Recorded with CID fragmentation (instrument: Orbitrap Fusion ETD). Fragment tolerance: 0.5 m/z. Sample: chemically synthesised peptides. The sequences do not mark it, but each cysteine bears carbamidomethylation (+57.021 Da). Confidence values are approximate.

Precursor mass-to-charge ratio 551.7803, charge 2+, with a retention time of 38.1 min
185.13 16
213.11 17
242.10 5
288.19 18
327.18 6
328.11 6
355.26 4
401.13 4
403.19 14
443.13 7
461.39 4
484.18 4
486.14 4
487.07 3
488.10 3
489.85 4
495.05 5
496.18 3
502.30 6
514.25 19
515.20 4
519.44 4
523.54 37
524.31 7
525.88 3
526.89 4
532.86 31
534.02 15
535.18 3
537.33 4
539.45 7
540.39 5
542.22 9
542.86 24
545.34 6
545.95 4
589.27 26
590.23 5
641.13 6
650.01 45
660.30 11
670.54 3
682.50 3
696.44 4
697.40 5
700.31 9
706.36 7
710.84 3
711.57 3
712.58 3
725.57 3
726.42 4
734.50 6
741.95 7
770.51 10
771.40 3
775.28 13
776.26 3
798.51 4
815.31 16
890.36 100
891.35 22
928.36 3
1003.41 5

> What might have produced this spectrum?
VLDDAWDLR (confidence 99%)

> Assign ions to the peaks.
288.19 (y2); 403.19 (y3); 589.27 (y4); 660.30 (y5); 775.28 (y6); 890.36 (y7); 1003.41 (y8); 213.11 (b2); 328.11 (b3); 443.13 (b4); 514.25 (b5); 700.31 (b6); 815.31 (b7); 928.36 (b8); 185.13 (a2); 542.86 (parent-H2O++); 515.20 (b5 isotope); 590.23 (y4 isotope); 776.26 (y6 isotope); 891.35 (y7 isotope)

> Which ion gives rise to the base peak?
m/z 890.36 is due to y7, that is, the last 7 residues (DDAWDLR), charge 1+.